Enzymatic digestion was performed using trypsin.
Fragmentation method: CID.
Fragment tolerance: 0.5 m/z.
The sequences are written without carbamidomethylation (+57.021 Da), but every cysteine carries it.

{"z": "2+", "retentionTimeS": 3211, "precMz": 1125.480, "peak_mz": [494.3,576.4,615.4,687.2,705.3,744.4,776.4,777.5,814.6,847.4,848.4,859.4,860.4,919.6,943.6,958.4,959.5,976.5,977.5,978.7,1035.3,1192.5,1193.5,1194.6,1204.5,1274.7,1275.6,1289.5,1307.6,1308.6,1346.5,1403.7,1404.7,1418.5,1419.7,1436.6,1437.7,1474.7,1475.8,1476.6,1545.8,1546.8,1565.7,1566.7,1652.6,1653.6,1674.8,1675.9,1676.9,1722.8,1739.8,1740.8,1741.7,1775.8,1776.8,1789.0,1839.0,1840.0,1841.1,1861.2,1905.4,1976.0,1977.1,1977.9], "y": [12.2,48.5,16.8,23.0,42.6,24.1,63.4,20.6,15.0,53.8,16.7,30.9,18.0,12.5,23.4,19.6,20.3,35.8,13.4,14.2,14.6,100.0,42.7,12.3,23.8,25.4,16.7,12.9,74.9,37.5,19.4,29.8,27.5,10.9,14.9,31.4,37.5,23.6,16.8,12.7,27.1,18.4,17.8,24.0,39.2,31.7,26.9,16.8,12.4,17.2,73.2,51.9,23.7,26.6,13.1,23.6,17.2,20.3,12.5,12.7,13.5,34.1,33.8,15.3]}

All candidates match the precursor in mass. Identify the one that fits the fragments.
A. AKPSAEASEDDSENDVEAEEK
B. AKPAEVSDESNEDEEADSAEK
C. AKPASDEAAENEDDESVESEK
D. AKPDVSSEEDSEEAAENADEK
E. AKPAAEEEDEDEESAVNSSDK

Answer: D
The counts of b and y ions that match are 2 for A, 2 for B, 3 for C, 21 for D and 2 for E.

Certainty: 99%
Peak identities: 576.4 is y5, 705.3 is y6 +E, 776.4 is y7 +A, 847.4 is y8 +A, 976.5 is y9 +E, 1192.5 is y11 +SE, 1307.6 is y12 +D, 1436.6 is y13 +E, 1565.7 is y14 +E, 1652.6 is y15 +S, 1739.8 is y16 +S, 814.6 is b8, 943.6 is b9 +E, 1274.7 is b12 +DSE, 1403.7 is b13 +E, 1474.7 is b14 +A, 1545.8 is b15 +A, 1674.8 is b16 +E, 958.4 is y9-H2O, 959.5 is y9-NH3, 1289.5 is y12-H2O, 1418.5 is y13-H2O, 1419.7 is y13-NH3, 494.3 is b5-NH3, 777.5 is y7+i, 848.4 is y8+i, 977.5 is y9+i, 1193.5 is y11+i, 1275.6 is b12+i, 1308.6 is y12+i, 1404.7 is b13+i, 1475.8 is b14+i, 1546.8 is b15+i, 1653.6 is y15+i, 1675.9 is b16+i, 1740.8 is y16+i